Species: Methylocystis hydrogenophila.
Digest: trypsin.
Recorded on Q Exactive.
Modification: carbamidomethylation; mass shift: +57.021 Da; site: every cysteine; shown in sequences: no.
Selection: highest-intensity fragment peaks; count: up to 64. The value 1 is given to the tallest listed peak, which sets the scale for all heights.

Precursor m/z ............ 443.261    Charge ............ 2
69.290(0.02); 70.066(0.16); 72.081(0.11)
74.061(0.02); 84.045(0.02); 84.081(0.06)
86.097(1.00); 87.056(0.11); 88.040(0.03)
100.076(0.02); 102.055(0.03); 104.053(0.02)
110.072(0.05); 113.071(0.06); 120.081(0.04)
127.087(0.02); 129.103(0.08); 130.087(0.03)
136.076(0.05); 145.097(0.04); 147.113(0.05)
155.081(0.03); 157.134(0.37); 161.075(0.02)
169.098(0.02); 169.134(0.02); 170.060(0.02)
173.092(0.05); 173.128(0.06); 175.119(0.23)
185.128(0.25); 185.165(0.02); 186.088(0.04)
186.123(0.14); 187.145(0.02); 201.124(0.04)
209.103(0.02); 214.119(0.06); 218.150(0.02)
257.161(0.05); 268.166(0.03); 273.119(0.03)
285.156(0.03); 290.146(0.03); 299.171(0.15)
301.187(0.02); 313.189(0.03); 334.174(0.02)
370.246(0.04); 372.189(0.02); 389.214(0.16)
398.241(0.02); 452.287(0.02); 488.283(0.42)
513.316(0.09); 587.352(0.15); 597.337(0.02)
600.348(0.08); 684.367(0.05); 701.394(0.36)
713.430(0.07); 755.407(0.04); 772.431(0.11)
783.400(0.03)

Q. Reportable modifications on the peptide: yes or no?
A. No, nothing to report.

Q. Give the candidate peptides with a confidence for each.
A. LANVVVDR (0.99)

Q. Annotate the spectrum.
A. 72.081 -> Imm-V, 86.097 -> Imm-L/I, 87.056 -> Imm-N, 88.040 -> Imm-D, 157.134 -> a2+, 175.119 -> y1+, 185.128 -> b2+, 186.088 -> AN internal, 186.123 -> NV-CO internal, 214.119 -> NV internal, 273.119 -> y2-NH3+, 285.156 -> ANV internal, 290.146 -> y2+, 299.171 -> b3+, 313.189 -> NVV internal, 370.246 -> a4+, 372.189 -> y3-NH3+, 389.214 -> y3+, 398.241 -> b4+, 488.283 -> y4+, 587.352 -> y5+, 684.367 -> y6-NH3+, 701.394 -> y6+, 755.407 -> y7-NH3+, 772.431 -> y7+